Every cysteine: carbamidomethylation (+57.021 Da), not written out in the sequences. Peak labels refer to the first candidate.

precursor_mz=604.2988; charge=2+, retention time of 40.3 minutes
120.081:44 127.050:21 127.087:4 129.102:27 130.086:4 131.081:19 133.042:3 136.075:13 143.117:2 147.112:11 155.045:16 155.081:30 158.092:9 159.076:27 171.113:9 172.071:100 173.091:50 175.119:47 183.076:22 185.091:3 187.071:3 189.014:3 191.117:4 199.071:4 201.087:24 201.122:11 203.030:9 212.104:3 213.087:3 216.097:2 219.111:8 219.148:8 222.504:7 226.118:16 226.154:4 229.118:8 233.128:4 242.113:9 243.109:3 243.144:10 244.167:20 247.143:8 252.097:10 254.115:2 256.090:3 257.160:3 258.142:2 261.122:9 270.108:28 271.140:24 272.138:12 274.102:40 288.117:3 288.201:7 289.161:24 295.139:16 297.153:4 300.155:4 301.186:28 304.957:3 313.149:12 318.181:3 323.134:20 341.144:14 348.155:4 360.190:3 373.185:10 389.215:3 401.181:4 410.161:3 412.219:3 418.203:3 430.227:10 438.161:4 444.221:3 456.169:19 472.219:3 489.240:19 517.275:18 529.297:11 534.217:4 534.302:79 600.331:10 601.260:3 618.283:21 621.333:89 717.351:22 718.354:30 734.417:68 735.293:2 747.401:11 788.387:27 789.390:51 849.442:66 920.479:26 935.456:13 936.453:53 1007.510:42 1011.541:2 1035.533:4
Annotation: immonium Y = 136.075 | y1-NH3 = 158.092 | a2 = 173.091 | y1 = 175.119 | b2-H2O = 183.076 | b2 = 201.087 | int(SAD-H2O) = 256.090 | y2-NH3 = 257.160 | b3-H2O = 270.108 | int(SAD) = 274.102 | b3 = 288.117 | int(ADL) = 300.155 | b4-H2O = 341.144 | int(SPY) = 348.155 | int(PYV) = 360.190 | b5-H2O = 456.169 | y4-NH3 = 517.275 | y4 = 534.302 | y5 = 621.333 | y6 = 734.417 | y7 = 849.442 | y8 = 920.479 | y9 = 1007.510
Peptide: EASADLSPYVR - 99%
PTMs: none
Formula: C52H82N14O19
Monoisotopic mass: 1206.5881 Da
Explained intensity: 41%
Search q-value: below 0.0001
Order not shown by the fragments: E1-A2, P8-V10

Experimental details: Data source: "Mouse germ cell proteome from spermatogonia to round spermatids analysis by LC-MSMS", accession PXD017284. The sample originates from Mus musculus. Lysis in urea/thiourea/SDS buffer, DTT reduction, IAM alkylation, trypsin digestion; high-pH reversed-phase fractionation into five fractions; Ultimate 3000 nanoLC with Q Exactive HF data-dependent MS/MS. Recorded for this sample: material: male germ cells; fraction: fraction 1. Digestion was done with trypsin. Instrument: Q Exactive HF, HCD.